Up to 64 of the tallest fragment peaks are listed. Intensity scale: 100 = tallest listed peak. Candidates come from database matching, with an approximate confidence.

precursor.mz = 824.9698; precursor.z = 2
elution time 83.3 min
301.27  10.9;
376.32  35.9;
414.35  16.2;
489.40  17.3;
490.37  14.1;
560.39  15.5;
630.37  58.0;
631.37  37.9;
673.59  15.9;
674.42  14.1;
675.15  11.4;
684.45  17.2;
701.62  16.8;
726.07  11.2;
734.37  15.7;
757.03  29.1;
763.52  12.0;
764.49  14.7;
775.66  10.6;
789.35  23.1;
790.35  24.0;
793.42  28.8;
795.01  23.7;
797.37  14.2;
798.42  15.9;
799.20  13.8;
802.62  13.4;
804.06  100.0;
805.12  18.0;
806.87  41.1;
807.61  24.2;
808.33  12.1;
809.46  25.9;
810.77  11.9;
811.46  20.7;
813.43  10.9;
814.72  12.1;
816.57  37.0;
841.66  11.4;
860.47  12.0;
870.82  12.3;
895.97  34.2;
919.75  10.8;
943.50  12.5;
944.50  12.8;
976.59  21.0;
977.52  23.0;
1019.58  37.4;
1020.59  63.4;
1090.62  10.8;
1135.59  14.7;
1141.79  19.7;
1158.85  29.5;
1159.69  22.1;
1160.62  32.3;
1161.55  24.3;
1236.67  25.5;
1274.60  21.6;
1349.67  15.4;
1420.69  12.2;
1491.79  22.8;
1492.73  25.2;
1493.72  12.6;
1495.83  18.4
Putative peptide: (+229.16)-ALTDC(+57.02)GELALK(+229.16)
Match confidence: 99%
Bond coverage: 9 of 10
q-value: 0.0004
Source protein: Zinc finger protein Rlf (RLF, Q13129)
Order not fixed by the main ion series: T3-D4
Fragment matches:
630.37  b4
1019.58  y7
376.32  y1
1160.62  b9
1161.55  b9 13C
790.35  b5
976.59  b7
489.40  y2
414.35  b2
673.59  y4
560.39  y3
802.62  y5
675.15  y10++
301.27  b1

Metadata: The specimen is from Homo sapiens. Conditions of this sample: fraction: 5. Proteins were subjected to digestion with trypsin. Measured on Orbitrap Fusion Lumos (CID). Fragment tolerance: 0.5 m/z.